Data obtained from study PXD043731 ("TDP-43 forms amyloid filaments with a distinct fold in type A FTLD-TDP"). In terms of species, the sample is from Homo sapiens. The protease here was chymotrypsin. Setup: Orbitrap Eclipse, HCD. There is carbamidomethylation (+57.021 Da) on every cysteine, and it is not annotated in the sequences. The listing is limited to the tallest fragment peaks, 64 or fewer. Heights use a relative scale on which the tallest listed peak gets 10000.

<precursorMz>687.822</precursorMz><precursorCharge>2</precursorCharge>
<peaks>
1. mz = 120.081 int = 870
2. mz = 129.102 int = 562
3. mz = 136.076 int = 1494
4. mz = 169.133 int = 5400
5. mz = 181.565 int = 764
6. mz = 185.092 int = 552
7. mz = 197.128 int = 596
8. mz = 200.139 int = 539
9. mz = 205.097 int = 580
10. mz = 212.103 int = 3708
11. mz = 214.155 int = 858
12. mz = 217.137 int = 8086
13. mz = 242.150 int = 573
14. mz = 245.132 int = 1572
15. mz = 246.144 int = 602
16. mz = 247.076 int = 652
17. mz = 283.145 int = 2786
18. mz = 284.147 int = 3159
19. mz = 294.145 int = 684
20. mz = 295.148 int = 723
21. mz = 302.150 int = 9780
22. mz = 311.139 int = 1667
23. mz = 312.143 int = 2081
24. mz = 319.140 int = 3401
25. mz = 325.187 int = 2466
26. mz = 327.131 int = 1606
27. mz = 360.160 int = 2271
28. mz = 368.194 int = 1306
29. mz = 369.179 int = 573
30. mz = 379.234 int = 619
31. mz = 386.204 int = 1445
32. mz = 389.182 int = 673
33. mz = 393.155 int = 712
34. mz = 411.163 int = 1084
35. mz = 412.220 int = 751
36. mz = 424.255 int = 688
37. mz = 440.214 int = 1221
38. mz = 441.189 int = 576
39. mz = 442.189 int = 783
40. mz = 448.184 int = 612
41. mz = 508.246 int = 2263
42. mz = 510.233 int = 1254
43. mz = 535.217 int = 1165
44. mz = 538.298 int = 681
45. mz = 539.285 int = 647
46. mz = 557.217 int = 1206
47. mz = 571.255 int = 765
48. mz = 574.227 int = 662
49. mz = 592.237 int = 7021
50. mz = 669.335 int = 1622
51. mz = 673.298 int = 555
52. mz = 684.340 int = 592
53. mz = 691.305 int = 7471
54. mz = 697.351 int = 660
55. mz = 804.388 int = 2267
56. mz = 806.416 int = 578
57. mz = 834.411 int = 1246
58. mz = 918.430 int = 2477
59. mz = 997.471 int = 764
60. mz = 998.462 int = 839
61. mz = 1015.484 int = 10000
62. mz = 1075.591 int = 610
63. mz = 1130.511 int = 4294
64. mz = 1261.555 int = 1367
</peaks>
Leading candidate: IMDPNIVGSEHY (prob. 99%)
Explained intensity: 59%; Backbone bonds with an ion: 10 of 11; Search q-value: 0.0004; From protein: ATP synthase F(1) complex subunit beta, mitochondrial (ATP5F1B, P06576); Residues: 407-418; Peptide ends: one end was not made by the enzyme
Annotation:
  1015.48 y9
  217.14 a2
  691.31 y6
  592.24 y5
  1130.51 y10
  212.10 internal PN
  319.14 y2
  918.43 y8
  325.19 internal PNI
  360.16 b3
  804.39 y7
  508.25 y9++
  327.13 internal DPN
  245.13 b2
  136.08 immonium Y
  1261.56 y11
  440.21 internal DPNI
  535.22 y4
  411.16 internal GSEH
  998.46 y9-NH3
  571.26 b5
  997.47 y9-H2O
  424.26 internal PNIV
  574.23 y5-H2O
  247.08 internal MD
  448.18 y3
  684.34 b6
  673.30 y6-H2O